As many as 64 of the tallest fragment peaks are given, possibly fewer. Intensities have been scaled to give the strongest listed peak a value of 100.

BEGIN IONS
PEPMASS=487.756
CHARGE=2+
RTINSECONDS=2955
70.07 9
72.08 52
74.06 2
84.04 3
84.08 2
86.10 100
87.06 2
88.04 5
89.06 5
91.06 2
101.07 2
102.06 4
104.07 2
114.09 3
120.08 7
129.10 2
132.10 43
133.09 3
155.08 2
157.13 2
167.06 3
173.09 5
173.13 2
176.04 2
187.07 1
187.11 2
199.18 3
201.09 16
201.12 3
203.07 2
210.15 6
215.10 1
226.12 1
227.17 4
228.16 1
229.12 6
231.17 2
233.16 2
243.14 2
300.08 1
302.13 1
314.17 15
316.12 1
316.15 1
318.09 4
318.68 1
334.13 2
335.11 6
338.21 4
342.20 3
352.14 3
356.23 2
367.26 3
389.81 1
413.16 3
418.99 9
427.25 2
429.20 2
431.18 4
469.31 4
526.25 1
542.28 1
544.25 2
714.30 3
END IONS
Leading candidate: AEILDSDVL
Match confidence: almost certain
Modifications: none
Monoisotopic mass: 973.4968 Da
Explained intensity: 73%
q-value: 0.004
Protein's organism: Homo sapiens
What each peak is: [(72.08, "Imm-V"), (84.04, "Imm-E-H2O"), (86.10, "Imm-L/I"), (88.04, "Imm-D"), (102.06, "Imm-E"), (114.09, "y1-H2O"), (132.10, "y1"), (173.09, "a2"), (187.11, "int. DV-CO"), (199.18, "int. IL-CO"), (201.09, "b2"), (201.12, "int. LD-CO"), (203.07, "int. DS"), (215.10, "int. DV"), (227.17, "int. IL"), (229.12, "int. LD"), (231.17, "y2"), (243.14, "int. EI"), (300.08, "int. DSD-H2O"), (302.13, "int. SDV"), (314.17, "b3"), (316.15, "int. LDS"), (318.09, "int. DSD"), (342.20, "int. ILD"), (427.25, "b4"), (431.18, "int. LDSD"), (542.28, "b5")]

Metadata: organism=Homo sapiens. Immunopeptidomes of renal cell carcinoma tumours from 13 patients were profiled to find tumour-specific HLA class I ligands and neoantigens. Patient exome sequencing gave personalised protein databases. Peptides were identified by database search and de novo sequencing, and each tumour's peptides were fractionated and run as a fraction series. Sample details: material: kidney tumour tissue; clinical group: renal cell carcinoma; extract: HLA class I immunopeptides (W6/32 immunoprecipitation); fraction: 5. The peptides under study were measured in the absence of a protease digestion step. Instrument for these spectra: Q Exactive HF.